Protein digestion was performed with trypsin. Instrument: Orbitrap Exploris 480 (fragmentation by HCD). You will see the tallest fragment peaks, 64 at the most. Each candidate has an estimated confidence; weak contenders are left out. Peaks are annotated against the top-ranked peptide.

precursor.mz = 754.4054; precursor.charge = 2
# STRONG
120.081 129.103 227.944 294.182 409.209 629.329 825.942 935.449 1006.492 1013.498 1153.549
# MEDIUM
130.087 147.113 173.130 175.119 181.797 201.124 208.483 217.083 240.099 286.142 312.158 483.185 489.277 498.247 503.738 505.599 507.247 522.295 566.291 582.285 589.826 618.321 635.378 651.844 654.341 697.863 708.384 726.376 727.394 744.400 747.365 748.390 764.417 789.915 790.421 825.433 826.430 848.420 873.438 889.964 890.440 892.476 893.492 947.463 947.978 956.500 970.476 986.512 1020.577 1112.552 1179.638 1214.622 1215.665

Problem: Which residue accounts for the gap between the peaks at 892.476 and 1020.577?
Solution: That is a gap of 128.101, so it matches lysine (K) (residue mass 128.095).

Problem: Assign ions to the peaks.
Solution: 120.081 (immonium F) | 129.103 (y1-H2O) | 130.087 (y1-NH3) | 147.113 (y1) | 173.130 (a2) | 201.124 (b2) | 294.182 (y2) | 312.158 (b3-H2O) | 409.209 (y3) | 522.295 (y4) | 589.826 (y10^2) | 635.378 (y5) | 654.341 (y11^2) | 697.863 (y12^2) | 726.376 (b7-H2O) | 744.400 (b7) | 764.417 (y6) | 873.438 (b8) | 892.476 (y7) | 986.512 (b9) | 1020.577 (y8) | 1214.622 (b11)

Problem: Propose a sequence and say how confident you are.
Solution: {"ISESAKQELIDFK": "99%"}

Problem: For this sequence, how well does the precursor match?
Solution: The expected m/z is 754.4038, making the error +2.2 ppm.